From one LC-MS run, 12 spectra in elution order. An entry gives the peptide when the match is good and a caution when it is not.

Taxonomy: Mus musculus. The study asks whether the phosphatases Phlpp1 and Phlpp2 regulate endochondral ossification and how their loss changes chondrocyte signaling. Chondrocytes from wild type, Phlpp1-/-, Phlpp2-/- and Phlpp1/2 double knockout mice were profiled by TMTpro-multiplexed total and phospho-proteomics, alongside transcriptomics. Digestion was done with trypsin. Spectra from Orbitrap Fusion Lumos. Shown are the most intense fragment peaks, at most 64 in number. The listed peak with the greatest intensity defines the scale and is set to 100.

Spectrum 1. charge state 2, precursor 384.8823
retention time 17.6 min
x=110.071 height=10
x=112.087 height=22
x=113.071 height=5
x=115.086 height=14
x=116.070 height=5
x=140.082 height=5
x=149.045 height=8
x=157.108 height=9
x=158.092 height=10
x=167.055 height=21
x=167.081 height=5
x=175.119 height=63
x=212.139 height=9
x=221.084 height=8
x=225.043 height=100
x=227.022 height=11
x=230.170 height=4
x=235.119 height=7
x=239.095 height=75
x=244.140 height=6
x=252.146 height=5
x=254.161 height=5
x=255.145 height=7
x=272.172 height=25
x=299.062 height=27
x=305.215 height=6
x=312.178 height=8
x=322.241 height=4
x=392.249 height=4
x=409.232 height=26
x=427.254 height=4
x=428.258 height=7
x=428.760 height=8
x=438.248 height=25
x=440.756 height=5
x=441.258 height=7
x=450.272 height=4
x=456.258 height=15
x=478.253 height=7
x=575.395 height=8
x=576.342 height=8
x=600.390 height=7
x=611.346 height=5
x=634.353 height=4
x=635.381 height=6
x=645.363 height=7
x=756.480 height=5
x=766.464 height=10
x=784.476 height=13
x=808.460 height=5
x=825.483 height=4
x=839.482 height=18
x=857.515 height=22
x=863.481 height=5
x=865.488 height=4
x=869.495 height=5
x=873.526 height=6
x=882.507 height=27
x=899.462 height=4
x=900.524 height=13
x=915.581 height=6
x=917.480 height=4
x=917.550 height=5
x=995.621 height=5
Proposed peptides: unassigned

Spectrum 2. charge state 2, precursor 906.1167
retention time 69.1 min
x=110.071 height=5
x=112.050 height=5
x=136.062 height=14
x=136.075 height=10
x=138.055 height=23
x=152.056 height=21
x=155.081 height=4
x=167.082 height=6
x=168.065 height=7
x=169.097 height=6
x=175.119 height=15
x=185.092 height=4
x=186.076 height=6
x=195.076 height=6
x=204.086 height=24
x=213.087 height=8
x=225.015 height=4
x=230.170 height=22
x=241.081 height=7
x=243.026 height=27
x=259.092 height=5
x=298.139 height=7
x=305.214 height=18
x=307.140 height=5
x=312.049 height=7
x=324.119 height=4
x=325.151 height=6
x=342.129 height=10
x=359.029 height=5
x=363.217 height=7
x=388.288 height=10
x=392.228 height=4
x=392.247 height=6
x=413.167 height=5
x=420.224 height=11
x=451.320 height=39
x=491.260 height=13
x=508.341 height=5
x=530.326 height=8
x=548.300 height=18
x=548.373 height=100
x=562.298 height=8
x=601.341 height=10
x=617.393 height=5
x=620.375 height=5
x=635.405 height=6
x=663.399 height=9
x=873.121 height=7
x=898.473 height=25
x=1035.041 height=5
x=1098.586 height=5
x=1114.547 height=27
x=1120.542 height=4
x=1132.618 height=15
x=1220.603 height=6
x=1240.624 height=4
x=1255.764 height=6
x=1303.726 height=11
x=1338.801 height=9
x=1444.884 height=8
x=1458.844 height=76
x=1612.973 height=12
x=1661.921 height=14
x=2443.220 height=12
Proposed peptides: no reliable match

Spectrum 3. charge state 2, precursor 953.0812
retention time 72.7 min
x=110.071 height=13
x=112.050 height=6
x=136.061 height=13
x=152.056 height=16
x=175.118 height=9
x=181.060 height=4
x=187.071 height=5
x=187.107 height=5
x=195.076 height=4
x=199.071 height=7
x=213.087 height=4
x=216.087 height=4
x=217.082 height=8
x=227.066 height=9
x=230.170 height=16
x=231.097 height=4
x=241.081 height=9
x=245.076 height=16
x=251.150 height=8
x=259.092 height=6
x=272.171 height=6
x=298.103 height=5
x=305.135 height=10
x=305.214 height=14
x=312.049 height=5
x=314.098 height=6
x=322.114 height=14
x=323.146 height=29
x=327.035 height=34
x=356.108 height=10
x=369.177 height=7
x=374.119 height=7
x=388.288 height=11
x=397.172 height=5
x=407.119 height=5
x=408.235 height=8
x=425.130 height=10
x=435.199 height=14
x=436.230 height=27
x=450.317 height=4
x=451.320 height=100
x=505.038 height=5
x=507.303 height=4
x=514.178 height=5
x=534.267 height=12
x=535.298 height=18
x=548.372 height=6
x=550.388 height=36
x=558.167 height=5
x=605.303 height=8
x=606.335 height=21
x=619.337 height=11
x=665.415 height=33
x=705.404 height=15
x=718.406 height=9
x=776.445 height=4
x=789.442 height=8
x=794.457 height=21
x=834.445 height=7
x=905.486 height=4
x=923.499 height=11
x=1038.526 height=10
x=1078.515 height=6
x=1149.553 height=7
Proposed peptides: unknown

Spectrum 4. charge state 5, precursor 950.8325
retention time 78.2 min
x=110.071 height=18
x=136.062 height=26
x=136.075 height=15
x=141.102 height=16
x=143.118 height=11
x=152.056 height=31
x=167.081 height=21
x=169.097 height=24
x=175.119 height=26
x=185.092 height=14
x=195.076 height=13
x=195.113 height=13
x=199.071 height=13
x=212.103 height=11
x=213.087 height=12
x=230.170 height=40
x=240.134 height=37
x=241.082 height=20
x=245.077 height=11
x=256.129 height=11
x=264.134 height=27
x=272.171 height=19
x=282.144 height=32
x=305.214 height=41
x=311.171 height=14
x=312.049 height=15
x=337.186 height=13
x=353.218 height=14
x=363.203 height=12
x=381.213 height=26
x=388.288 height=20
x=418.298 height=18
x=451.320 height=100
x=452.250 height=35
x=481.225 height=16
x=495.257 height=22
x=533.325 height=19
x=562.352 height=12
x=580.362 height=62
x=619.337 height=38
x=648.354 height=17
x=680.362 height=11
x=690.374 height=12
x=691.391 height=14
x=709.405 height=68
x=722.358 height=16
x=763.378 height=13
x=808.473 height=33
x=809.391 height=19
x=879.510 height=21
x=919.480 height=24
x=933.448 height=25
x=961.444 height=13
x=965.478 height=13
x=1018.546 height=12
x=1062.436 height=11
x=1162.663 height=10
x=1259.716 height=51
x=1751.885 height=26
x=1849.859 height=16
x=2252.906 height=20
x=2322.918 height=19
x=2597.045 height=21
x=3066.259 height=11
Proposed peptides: {"(+304.21)-LDDDS(+79.97)EEDEESREC(+57.02)QESTSSVANPSPAAAPPSVAVEEK(+304.21)": "strong"}
Mods: a TMTpro tag on the N-terminus, phosphorylation on S5, carbamidomethylation on C14 and a TMTpro tag on K38 | Calculated mass: 4749.1257 Da | Bonds covered: 11 of 37 | Protein match: Splicing factor, suppressor of white-apricot homolog (Sfswap, Q3USH5) | Residues: 597-634
Assignments: 451.320: y1, 580.362: y2, 709.405: y3, 808.473: y4, 879.510: y5, 1162.663: y8, 1259.716: y9, 418.298: b1, 533.325: b2, 648.354: b3, 763.378: b4, 562.352: y2-H2O, 691.391: y3-H2O, 961.444: b6-H3PO4, 1062.436: b15-H3PO4++, 2252.906: b16-H3PO4, 240.134: int(PAA), 256.129: int(SPA), 264.134: int(PSP-H2O), 282.144: int(PSP), 311.171: int(PAAA), 337.186: int(AAPP), 381.213: int(PPSV), 452.250: int(PPSVA), 495.257: int(PSPAAA), 305.214: intact tag

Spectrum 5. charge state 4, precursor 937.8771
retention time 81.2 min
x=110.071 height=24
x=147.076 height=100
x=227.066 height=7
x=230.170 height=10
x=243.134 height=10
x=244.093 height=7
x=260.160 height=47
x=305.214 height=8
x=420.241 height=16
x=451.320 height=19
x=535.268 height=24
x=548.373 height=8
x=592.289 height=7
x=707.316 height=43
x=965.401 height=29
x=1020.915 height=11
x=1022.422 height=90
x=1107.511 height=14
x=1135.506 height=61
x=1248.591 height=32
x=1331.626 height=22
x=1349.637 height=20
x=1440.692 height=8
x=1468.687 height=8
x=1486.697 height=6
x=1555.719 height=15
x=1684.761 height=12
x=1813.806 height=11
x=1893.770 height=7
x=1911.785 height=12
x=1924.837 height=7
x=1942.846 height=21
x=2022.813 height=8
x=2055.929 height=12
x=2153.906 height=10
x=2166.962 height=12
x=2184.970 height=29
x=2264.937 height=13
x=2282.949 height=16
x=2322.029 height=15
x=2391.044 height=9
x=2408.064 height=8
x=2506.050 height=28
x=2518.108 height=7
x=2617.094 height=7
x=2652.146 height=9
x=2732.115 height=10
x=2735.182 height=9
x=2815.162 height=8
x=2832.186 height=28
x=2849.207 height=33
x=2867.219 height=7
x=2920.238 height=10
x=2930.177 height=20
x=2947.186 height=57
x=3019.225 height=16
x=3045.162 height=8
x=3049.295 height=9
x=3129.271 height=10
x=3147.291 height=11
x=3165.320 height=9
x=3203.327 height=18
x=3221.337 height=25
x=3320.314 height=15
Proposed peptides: {"(+304.21)-DDGDEEGLLTHS(+79.97)EEELEHS(+79.97)QDTDAEDGALQ": "moderate", "(+304.21)-DDGDEEGLLTHS(+79.97)EEELEHSQDT(+79.97)DAEDGALQ": "very weak"}
Localization is not certain.
Protein match: RNA-binding protein Raly (Raly, Q64012) | Residues: 283-312
Assignments for the first candidate: 147.076: y1, 260.160: y2, 420.241: b1, 535.268: b2, 592.289: b3, 707.316: b4, 965.401: b6, 1022.422: b7, 1135.506: b8, 1248.591: b9, 1349.637: b10, 1486.697: b11, 1911.785: b14, 1020.915: b15++, 2153.906: b16, 2282.949: b17, 243.134: y2-NH3, 2815.162: y25-H3PO4, 1331.626: b10-H2O, 1468.687: b11-H2O, 1555.719: b12-H3PO4, 1684.761: b13-H3PO4, 1813.806: b14-H3PO4, 1893.770: b14-H2O, 1942.846: b15-H3PO4, 2022.813: b15-H2O, 2055.929: b16-H3PO4, 2184.970: b17-H3PO4, 2264.937: b17-H2O, 2322.029: b18-H3PO4, 2617.094: b20-H3PO4, 2732.115: b21-H3PO4, 3019.225: b24-H3PO4, 3320.314: b27-H3PO4, 1107.511: a8, 244.093: int(QD), 110.071: immonium H, 305.214: intact tag

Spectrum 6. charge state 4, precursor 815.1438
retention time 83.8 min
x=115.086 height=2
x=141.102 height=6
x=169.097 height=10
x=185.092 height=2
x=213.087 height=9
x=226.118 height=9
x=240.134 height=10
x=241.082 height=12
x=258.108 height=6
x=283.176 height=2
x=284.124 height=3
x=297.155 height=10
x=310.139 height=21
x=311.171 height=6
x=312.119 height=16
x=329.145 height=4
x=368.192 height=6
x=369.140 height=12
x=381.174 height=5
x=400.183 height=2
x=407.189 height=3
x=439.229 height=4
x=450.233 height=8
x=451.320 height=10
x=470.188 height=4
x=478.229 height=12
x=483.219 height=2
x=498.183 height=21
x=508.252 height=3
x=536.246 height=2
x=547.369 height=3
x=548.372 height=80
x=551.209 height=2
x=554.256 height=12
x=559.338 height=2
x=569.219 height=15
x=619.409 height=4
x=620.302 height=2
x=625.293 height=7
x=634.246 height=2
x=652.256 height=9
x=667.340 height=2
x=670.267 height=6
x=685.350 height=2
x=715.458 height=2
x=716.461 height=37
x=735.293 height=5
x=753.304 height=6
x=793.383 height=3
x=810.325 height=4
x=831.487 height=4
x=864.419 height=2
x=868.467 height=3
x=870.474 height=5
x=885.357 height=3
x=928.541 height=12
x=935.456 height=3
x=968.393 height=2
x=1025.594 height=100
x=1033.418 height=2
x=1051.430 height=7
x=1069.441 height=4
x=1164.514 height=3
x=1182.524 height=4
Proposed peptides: {"(+42.01)-S(+79.97)EAGEATTGGTTLPQAAADAPAAAPPDPAPK(+304.21)": "strong"}
Mods: acetylation on the N-terminus, phosphorylation on S1 and a TMTpro tag on K31 | Calculated mass: 3256.5461 Da | Bonds covered: 7 of 30 | Protein match: Y-box-binding protein 3 (Ybx3, Q9JKB3) | Residues: 2-32
Assignments: 451.320: y1, 548.372: y2, 619.409: y3, 716.461: y4, 831.487: y5, 928.541: y6, 1025.594: y7, 241.082: b2-H3PO4, 312.119: b3-H3PO4, 369.140: b4-H3PO4, 498.183: b5-H3PO4, 569.219: b6-H3PO4, 670.267: b7-H3PO4, 885.357: b10-H3PO4, 141.102: int(AP-CO), 169.097: int(AP), 185.092: int(PD-CO), 213.087: int(PD), 226.118: int(PQ), 240.134: int(APA), 258.108: int(EAG), 284.124: int(DAP), 297.155: int(PQA), 310.139: int(PPD), 311.171: int(APAA), 329.145: int(AGEA), 368.192: int(PQAA), 381.174: int(APPD), 407.189: int(PPDP), 439.229: int(PQAAA), 478.229: int(PPDPA), 554.256: int(PQAAAD)

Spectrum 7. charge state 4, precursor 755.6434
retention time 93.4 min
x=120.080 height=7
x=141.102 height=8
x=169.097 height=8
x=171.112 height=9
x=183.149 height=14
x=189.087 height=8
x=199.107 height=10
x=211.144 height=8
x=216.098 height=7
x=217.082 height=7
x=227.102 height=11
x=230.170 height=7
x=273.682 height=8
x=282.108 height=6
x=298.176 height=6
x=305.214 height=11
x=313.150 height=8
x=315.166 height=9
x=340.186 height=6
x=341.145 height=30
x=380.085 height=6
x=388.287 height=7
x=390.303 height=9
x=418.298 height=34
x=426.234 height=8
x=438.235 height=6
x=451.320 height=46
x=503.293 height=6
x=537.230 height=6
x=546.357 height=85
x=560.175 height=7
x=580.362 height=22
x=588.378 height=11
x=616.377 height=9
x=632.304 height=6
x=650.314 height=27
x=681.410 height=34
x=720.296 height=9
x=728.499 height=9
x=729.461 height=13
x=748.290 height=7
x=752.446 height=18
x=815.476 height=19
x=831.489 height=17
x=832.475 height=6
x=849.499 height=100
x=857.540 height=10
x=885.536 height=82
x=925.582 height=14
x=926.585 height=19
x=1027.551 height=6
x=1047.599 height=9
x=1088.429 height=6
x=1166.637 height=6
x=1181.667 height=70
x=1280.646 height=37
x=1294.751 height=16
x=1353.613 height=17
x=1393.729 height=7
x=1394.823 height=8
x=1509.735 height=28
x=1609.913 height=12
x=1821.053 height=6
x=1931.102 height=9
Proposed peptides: {"(+304.21)-IQPLEPDS(+79.97)PTGLPENPTPATEK(+304.21)": "strong"}
Mods: a TMTpro tag on the N-terminus, phosphorylation on S8 and a TMTpro tag on K22 | Calculated mass: 3018.5448 Da | Bonds covered: 9 of 21 | Protein match: Zinc finger and BTB domain containing 21 (Zbtb21, E9Q444) | Residues: 1024-1045
Assignments: 451.320: y1, 580.362: y2, 681.410: y3, 752.446: y4, 849.499: y5, 1047.599: y7, 418.298: b1, 546.357: b2, 885.536: b5, 831.489: y5-H2O, 832.475: y5-NH3, 1166.637: b8-H3PO4, 390.303: a1, 857.540: a5, 141.102: int(PA-CO), 169.097: int(PA), 171.112: int(GL), 183.149: int(PL-CO), 199.107: int(PT), 211.144: int(PL), 227.102: int(EP), 313.150: int(NPT), 340.186: int(PLE), 341.145: int(PEN), 380.085: int(PDS(+79.97)), 305.214: intact tag

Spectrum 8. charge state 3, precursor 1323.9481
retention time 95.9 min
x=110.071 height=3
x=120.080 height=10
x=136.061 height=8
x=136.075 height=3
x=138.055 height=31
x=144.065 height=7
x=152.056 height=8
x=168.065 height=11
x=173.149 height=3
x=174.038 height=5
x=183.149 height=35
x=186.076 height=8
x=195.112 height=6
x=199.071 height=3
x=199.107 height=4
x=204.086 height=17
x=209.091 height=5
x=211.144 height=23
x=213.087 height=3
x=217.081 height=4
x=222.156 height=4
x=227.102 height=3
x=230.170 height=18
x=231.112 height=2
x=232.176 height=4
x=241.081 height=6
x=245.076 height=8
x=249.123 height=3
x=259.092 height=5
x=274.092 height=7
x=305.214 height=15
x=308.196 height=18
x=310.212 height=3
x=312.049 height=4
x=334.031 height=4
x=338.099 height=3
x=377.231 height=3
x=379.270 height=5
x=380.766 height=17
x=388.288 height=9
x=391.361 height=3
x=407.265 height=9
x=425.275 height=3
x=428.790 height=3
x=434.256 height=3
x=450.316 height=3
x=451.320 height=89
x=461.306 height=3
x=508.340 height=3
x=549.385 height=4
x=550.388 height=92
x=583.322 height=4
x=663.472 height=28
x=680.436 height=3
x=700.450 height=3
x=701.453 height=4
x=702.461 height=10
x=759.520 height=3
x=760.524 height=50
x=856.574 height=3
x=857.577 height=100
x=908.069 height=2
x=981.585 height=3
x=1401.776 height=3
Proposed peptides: unassigned

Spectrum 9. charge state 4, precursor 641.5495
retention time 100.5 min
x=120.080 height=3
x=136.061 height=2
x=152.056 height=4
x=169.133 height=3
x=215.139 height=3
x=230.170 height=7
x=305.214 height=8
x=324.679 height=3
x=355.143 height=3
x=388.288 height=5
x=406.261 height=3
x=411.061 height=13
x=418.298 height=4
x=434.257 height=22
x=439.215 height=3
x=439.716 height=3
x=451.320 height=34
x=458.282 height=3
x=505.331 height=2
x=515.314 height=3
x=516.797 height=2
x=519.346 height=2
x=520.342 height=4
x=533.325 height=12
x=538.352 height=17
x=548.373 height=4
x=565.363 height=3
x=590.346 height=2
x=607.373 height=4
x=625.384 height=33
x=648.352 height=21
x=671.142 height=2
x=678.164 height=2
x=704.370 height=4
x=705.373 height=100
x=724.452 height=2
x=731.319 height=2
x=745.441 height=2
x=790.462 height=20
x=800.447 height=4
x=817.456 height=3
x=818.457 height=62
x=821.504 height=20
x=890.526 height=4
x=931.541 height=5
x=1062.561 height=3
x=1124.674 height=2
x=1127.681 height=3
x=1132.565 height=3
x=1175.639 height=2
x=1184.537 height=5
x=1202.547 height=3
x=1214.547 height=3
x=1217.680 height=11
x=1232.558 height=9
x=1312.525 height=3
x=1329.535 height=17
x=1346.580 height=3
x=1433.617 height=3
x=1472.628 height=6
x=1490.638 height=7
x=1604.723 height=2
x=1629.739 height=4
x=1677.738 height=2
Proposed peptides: none found

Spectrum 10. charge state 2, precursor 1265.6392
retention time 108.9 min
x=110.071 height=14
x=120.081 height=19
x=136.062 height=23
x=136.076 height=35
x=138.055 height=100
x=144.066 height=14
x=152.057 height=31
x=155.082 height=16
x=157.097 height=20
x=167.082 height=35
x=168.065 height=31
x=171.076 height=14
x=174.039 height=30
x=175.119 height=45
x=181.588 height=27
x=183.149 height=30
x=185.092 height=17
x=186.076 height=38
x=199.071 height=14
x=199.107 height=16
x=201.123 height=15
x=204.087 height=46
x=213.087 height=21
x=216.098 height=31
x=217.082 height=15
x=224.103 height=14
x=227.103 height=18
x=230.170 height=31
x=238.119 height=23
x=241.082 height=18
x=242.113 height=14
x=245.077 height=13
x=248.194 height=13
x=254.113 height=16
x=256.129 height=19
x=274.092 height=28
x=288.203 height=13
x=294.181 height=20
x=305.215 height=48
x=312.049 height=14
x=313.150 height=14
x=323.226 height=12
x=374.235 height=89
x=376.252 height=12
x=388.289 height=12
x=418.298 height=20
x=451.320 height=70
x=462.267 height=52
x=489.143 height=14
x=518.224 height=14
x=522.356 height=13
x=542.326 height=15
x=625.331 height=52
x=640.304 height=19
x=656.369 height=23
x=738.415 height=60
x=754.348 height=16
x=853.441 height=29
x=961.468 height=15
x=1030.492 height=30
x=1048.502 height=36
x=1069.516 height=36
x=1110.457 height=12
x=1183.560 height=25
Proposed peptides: no reliable match

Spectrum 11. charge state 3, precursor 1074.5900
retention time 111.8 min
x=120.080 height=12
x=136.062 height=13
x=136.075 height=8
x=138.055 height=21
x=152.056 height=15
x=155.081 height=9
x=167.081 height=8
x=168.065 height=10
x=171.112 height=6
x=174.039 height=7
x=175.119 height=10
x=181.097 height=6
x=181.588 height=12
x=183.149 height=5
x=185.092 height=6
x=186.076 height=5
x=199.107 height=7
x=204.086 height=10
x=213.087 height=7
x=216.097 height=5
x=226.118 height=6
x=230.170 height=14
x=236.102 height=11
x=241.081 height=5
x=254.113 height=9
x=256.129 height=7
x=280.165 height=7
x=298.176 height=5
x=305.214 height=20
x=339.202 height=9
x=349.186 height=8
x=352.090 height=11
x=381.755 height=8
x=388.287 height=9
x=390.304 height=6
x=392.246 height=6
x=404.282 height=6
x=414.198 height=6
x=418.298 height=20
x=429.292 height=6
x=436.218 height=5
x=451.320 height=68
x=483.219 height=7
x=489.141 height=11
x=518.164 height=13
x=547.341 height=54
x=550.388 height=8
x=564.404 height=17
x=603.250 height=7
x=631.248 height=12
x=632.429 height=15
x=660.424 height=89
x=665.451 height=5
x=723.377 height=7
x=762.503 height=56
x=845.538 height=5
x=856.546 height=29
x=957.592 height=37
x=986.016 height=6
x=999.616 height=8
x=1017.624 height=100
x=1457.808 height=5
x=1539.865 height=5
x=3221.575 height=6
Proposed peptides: {"(+304.21)-IEIPVTPTSQSVPSS(+79.97)PSIPGTPTLK(+304.21)": "weak", "(+304.21)-IEIPVTPTSQSVPSSPS(+79.97)IPGTPTLK(+304.21)": "very weak", "(+304.21)-IEIPVTPTSQSVPS(+79.97)SPSIPGTPTLK(+304.21)": "very weak"}
Localization is not certain.
Protein match: mRNA (2'-O-methyladenosine-N(6)-)-methyltransferase (Pcif1, P59114) | Residues: 130-154
Assignments for the first candidate: 451.320: y1, 564.404: y2, 665.451: y3, 762.503: y4, 381.755: y4++, 1017.624: y7, 418.298: b1, 547.341: b2, 660.424: b3, 856.546: b5, 957.592: b6, 1457.808: b11, 845.538: y5-H2O, 999.616: y7-H2O, 1539.865: b12-NH3, 390.304: a1, 632.429: a3, 155.081: int(PG), 167.081: int(PS-H2O), 171.112: int(TP-CO), 181.097: int(TP-H2O), 185.092: int(PS), 199.107: int(TP), 216.097: int(SQ), 256.129: int(PGT), 280.165: int(PVT-H2O), 298.176: int(PVT), 352.090: int(PSS(+79.97)), 414.198: int(PTSQ), 305.214: intact tag

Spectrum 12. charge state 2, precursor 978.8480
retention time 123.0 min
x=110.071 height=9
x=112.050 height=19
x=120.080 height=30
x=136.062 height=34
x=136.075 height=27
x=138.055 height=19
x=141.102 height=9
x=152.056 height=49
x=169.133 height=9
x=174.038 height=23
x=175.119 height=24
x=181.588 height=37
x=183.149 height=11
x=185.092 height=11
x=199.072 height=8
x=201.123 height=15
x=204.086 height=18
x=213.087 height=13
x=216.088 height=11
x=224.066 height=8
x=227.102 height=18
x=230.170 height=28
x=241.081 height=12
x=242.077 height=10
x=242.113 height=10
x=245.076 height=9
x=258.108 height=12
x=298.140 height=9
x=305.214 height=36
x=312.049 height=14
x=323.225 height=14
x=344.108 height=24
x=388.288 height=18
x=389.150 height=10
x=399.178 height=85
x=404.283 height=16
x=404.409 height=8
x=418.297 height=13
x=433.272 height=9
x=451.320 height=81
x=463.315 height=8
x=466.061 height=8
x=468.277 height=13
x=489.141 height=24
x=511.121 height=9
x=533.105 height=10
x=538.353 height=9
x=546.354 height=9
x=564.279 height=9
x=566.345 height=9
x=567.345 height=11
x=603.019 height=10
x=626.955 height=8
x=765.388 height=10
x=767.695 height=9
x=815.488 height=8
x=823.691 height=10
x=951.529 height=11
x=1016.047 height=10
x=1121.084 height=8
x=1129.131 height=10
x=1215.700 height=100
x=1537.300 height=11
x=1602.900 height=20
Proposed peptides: not identified